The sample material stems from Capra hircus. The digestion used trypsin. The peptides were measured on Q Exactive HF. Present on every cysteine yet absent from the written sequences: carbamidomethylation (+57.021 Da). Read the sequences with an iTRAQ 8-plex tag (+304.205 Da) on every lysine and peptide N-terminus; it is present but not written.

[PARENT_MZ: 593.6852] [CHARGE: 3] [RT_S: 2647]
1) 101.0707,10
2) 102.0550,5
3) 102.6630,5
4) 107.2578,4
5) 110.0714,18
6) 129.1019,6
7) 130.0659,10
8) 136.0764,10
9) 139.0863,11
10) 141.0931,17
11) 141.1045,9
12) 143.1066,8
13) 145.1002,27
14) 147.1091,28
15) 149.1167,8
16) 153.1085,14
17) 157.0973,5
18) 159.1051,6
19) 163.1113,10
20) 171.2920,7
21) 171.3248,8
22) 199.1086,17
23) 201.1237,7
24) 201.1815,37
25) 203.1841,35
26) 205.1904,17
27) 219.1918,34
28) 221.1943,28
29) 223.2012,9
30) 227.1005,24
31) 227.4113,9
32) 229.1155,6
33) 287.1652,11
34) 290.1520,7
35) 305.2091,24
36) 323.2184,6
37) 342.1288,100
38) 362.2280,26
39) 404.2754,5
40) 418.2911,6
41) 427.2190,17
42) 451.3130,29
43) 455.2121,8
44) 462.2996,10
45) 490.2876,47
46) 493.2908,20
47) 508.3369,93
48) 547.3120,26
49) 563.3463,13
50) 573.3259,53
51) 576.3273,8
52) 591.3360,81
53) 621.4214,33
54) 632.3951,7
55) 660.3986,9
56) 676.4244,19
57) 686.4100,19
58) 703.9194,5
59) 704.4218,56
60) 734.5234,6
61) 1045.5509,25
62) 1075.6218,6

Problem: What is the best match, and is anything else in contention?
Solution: GQTIPEDILGK
Reliability: secure, 99%

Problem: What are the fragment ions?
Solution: immonium Q = 101.0707, immonium E = 102.0550, whole tag = 305.2091, int PED = 342.1288, b(1) = 362.2280, y(1) = 451.3130, int IPED = 455.2121, a(2) = 462.2996, b(2) = 490.2876, y(2) = 508.3369, a(3) = 563.3463, b(3)-H2O = 573.3259, b(3) = 591.3360, y(3) = 621.4214, a(4) = 676.4244, b(4)-H2O = 686.4100, b(4) = 704.4218, b(7) = 1045.5509, y(7) = 1075.6218

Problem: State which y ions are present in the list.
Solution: y1, y2, y3 and y7.

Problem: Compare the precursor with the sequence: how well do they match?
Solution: We calculate m/z 593.6873, so the error is -3.5 ppm.